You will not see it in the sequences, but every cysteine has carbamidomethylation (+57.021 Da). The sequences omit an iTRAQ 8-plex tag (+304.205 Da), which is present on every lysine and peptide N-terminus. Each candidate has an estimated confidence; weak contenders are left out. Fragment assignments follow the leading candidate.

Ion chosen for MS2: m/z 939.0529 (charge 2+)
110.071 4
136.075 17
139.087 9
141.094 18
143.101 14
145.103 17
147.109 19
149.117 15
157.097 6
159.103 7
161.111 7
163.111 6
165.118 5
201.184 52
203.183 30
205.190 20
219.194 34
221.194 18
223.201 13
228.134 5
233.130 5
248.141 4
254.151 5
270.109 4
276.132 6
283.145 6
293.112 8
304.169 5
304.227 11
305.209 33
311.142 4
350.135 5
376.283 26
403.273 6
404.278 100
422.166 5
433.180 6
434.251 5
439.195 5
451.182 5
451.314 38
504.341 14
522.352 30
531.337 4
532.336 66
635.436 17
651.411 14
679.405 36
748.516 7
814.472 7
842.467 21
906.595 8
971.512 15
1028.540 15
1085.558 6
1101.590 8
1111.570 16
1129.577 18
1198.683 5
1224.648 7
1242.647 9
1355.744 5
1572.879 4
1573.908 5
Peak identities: 451.314 y1 +K; 522.352 y2 +A; 635.436 y3 +I; 748.516 y4 +I; 906.595 y6 +GT; 1198.683 y8 +YE; 404.278 b1 +V; 532.336 b2 +Q; 679.405 b3 +F; 842.467 b4 +Y; 971.512 b5 +E; 1028.540 b6 +G; 1129.577 b7 +T; 1242.647 b8 +I; 1355.744 b9 +I; 1111.570 b7-18; 1224.648 b8-18; 376.283 a1; 504.341 a2; 651.411 a3; 814.472 a4; 276.132 int QF; 293.112 int YE; 350.135 int YEG; 439.195 int QFY; 451.182 int YEGT; 136.075 imm. Y; 305.209 whole tag
Best hit: VQFYEGTIIAK [0.99]
Modifications: only the fixed ones
Elemental formula: C74[13C]14H141N19[15N]2O23
Calculated mass: 1876.0920 Da
Mass error: -0.4 ppm
Explained intensity: 58%

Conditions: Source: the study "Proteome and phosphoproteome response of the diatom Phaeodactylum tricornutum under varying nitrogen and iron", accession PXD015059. Organism(s): Phaeodactylum tricornutum. Sample details: material: cells. The protease used was trypsin. The peptides were measured on LTQ Orbitrap Velos.